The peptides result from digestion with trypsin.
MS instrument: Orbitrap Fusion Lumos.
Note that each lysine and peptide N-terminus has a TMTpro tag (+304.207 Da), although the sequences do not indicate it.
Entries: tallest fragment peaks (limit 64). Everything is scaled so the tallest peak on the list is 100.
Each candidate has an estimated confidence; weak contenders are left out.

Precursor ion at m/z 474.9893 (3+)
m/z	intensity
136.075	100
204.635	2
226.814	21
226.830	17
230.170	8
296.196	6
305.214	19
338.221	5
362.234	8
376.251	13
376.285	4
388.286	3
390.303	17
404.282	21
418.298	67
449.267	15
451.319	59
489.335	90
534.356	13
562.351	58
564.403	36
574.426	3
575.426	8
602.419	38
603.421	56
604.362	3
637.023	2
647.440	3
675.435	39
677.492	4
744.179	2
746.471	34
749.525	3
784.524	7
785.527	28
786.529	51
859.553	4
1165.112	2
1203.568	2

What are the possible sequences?
SGILALLK
P(correct): 99%

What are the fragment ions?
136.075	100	none
204.635	2	none
226.814	21	none
226.830	17	none
230.170	8	none
296.196	6	none
305.214	19	intact tag
338.221	5	none
362.234	8	none
376.251	13	none
376.285	4	none
388.286	3	none
390.303	17	none
404.282	21	none
418.298	67	none
449.267	15	b(2)+
451.319	59	y(1)+
489.335	90	none
534.356	13	a(3)+
562.351	58	b(3)+
564.403	36	y(2)+
574.426	3	none
575.426	8	none
602.419	38	none
603.421	56	none
604.362	3	none
637.023	2	none
647.440	3	a(4)+
675.435	39	b(4)+
677.492	4	y(3)+
744.179	2	none
746.471	34	b(5)+
749.525	3	none
784.524	7	none
785.527	28	none
786.529	51	none
859.553	4	b(6)+
1165.112	2	none
1203.568	2	none

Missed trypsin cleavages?
No.

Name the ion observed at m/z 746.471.
That peak, m/z 746.471, is b(5)+: the first 5 residues (SGILA), charge 1+.

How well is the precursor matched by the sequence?
The expected m/z is 474.9895, making the error -0.4 ppm.